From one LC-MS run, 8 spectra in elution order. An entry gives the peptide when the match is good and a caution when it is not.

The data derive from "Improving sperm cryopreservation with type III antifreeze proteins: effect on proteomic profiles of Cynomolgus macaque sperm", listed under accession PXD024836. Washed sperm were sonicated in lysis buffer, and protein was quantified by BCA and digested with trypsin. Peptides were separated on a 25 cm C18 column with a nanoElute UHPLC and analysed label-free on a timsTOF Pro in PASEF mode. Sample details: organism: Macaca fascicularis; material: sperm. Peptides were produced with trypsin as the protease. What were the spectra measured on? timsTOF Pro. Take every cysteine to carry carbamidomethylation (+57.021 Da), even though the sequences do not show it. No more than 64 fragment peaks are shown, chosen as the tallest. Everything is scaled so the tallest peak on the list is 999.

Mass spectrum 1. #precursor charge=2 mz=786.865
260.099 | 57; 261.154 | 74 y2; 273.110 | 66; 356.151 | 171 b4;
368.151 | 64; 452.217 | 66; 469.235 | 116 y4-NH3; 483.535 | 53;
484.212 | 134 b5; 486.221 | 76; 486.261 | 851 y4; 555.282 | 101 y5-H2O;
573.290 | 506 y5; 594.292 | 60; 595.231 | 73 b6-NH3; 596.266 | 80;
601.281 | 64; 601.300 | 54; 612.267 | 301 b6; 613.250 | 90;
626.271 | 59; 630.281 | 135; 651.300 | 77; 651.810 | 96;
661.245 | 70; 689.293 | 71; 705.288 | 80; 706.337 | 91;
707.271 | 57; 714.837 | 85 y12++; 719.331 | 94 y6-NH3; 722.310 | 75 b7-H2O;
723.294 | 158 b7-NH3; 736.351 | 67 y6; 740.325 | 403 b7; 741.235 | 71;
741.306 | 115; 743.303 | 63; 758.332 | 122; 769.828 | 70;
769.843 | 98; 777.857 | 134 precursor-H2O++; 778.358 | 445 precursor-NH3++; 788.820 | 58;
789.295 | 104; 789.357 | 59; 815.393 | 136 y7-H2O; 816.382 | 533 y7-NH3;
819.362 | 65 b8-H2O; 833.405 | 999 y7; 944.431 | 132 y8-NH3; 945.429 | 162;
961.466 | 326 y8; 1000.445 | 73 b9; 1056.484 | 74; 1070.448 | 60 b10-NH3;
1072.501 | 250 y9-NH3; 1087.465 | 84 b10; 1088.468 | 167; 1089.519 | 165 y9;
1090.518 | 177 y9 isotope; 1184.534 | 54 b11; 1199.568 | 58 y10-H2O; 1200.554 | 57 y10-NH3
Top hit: GSQT[-18.0106]QQQPYSPQNK, 0.75; else GS[-18.0106]QTQQQPYSPQNK, 0.10

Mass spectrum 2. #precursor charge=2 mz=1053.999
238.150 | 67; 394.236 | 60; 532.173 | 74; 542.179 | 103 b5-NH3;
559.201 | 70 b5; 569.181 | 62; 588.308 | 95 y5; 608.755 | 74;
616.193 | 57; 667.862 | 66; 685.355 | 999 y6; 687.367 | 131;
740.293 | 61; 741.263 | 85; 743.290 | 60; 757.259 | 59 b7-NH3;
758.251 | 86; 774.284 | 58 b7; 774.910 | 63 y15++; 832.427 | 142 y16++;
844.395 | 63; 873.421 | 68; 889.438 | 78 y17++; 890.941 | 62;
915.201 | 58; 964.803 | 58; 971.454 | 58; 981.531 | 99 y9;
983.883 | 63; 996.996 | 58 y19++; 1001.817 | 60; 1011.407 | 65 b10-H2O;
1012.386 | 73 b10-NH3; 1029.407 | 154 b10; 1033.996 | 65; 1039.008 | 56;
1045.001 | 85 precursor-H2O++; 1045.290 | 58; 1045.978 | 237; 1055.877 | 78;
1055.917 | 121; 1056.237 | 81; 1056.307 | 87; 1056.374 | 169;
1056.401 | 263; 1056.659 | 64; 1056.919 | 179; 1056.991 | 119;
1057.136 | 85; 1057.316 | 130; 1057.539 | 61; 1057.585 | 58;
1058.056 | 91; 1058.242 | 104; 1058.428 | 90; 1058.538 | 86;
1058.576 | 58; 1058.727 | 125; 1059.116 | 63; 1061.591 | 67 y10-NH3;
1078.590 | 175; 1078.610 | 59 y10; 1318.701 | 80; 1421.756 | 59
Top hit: NTNNN[+0.9840]QSPSAPPAKPPSTQR, 0.70; else NTNN[+0.9840]NQSPSAPPAKPPSTQR, 0.10; else NTN[+0.9840]NNQSPSAPPAKPPSTQR, 0.05; else anything else, 0.15

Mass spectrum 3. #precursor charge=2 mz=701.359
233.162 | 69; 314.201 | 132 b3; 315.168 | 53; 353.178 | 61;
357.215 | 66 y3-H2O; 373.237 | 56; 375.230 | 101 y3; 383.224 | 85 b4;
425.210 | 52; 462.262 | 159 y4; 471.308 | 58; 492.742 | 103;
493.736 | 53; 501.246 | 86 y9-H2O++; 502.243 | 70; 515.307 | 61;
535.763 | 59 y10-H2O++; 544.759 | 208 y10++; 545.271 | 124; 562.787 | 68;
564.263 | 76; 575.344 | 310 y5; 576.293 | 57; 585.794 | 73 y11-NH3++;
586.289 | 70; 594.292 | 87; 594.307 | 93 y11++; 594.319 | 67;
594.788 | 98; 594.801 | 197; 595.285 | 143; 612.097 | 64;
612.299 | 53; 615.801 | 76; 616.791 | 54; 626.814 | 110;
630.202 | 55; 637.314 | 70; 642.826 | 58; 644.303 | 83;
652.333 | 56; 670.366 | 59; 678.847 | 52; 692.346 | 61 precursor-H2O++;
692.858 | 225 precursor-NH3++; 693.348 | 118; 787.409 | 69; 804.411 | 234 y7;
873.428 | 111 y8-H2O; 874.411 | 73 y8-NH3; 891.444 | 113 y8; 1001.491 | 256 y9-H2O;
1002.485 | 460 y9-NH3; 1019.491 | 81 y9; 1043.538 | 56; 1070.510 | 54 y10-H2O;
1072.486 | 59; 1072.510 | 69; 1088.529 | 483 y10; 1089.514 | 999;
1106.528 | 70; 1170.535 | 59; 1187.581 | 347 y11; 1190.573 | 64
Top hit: TLVS[-18.0106]QSNDLSSLR, 0.80; else TLVSQS[-18.0106]NDLSSLR, 0.10; else anything else, 0.10

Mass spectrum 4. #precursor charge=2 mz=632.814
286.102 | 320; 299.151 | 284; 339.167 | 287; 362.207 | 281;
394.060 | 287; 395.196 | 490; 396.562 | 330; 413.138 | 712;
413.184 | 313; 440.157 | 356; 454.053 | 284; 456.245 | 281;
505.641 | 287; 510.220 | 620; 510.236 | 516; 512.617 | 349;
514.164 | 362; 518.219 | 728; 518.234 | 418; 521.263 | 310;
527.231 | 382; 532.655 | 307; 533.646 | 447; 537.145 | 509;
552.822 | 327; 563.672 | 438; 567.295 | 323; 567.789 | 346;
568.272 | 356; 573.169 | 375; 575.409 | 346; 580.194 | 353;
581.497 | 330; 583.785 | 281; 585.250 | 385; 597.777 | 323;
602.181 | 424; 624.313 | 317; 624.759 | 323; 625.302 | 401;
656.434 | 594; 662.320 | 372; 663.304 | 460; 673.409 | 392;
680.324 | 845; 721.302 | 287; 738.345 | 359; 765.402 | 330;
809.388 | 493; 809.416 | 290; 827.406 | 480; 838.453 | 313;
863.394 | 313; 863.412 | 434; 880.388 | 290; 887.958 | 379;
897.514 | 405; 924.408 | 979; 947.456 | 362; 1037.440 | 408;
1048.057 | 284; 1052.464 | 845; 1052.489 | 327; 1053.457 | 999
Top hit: no confident match

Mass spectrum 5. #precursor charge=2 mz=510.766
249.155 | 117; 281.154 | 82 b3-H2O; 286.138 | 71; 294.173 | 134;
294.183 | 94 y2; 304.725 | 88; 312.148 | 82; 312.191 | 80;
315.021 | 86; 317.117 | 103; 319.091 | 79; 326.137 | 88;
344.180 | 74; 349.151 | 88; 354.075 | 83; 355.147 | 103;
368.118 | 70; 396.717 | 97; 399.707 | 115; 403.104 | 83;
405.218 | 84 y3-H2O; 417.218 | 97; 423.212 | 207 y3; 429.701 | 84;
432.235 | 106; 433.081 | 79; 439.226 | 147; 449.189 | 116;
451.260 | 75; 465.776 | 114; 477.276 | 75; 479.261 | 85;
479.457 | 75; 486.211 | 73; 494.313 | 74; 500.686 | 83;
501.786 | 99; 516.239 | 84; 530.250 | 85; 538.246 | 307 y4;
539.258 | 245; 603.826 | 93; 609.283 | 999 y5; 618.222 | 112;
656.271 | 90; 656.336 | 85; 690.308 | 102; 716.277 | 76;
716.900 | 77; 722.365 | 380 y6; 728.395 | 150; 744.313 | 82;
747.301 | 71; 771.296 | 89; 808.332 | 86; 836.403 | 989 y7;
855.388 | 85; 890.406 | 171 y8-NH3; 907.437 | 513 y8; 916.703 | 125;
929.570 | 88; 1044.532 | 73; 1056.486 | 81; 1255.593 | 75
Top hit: IANLADEFK, 0.99
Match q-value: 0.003; Specificity: one end was not made by the enzyme

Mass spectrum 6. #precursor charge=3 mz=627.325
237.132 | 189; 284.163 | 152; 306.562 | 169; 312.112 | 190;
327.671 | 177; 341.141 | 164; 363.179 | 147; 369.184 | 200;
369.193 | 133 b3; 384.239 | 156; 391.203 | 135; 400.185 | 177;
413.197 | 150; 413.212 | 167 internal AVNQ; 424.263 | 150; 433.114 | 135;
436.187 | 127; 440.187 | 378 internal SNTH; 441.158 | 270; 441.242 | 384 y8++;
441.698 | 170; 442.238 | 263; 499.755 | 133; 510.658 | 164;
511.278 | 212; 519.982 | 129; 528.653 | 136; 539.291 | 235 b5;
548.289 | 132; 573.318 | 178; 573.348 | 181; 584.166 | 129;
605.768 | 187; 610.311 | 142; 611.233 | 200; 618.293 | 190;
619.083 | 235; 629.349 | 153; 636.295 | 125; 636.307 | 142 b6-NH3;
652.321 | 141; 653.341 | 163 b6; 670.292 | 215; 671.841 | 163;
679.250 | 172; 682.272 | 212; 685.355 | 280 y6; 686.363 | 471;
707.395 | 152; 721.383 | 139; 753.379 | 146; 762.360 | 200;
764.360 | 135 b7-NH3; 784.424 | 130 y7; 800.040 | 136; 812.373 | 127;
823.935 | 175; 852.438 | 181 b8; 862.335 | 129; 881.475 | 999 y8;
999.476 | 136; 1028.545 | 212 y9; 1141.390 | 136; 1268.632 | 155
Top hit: S[-18.0106]WLAVNQAFPVSNTHVK, 0.35; else anything else, 0.65

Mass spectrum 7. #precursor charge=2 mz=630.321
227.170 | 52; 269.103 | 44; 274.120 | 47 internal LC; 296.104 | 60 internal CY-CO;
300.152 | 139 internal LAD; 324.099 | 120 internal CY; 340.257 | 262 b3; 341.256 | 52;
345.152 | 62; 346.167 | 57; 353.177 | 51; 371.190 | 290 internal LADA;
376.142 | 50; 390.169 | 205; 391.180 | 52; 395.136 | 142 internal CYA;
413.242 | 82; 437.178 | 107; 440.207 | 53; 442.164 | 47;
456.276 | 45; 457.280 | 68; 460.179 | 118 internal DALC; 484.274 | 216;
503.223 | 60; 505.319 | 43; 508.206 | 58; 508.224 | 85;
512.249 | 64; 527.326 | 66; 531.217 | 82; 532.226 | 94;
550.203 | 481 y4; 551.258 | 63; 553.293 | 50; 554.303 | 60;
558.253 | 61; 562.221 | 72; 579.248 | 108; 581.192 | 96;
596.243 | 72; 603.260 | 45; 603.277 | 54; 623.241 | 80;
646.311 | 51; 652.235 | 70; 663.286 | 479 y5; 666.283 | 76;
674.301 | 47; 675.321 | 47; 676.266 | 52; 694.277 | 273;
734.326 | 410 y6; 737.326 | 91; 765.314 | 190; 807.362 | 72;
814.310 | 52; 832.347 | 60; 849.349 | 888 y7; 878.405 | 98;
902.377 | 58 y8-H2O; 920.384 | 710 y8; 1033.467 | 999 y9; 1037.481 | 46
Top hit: LILADALCYAH, 0.99
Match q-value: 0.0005; Specificity: one end was not made by the enzyme

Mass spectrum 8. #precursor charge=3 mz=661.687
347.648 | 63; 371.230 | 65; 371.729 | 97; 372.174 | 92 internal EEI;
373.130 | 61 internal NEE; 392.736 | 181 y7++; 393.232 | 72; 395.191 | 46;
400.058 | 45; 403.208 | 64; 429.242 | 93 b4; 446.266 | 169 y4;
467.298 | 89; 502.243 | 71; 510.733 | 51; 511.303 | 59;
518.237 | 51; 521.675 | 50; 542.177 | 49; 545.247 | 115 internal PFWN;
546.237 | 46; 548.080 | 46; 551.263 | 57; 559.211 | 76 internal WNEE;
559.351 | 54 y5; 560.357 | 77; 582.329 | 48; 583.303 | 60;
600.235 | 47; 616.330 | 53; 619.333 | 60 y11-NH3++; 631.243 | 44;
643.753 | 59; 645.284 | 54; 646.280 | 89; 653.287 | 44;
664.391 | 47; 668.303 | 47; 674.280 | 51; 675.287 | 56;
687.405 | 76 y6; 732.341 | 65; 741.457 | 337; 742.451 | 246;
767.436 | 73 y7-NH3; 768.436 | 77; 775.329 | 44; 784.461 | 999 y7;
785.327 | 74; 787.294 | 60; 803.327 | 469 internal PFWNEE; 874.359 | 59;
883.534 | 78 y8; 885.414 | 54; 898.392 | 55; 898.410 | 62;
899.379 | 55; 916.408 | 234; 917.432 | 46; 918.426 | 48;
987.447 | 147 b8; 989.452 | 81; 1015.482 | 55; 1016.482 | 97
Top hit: ALPFWNEEIVPQIK[+43.0058]AGK, 0.35; else anything else, 0.65